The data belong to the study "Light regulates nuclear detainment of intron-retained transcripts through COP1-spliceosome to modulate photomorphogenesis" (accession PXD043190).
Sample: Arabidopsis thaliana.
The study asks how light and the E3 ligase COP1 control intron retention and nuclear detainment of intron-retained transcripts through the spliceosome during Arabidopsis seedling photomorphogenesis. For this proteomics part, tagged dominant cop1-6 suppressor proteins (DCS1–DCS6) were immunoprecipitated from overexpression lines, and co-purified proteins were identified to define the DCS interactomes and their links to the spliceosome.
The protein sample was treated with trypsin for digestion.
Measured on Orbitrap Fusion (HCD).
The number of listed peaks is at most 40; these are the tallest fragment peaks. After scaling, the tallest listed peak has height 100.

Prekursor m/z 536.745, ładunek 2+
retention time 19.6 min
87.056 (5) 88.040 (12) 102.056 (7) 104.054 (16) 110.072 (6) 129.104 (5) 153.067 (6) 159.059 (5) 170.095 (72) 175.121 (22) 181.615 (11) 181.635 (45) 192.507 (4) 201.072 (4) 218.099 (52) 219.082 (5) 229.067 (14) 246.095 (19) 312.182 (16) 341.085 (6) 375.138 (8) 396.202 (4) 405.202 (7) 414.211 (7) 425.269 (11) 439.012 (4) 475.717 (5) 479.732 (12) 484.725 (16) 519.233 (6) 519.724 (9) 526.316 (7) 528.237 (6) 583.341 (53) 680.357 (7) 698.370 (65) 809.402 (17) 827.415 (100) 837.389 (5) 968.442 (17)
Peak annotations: y1 +R = 175.121; y2 +H = 312.182; y3 +L = 425.269; y4 +T = 526.316; y5 +G = 583.341; y6 +D = 698.370; y7 +E = 827.415; y7(2+) = 414.211; y8(2+) +M = 479.732; b2 +NM = 246.095; b3 +E = 375.138; y6-H2O = 680.357; y7-H2O = 809.402; y7-H2O(2+) = 405.202; b2-NH3 = 229.067; a1 = 87.056; a2 = 218.099; parent-NH3(2+) = 528.237; imm. D = 88.040; imm. E = 102.056; imm. M = 104.054; imm. H = 110.072
Best candidate: NMEDGTLHR [99%]
Modified residues: none
Molecular formula: C42H69N15O16S
Calculated monoisotopic mass: 1071.4767 Da
Bonds covered: 8 of 8
Observed mass: 1071.475 Da
Residues the ladder does not order: none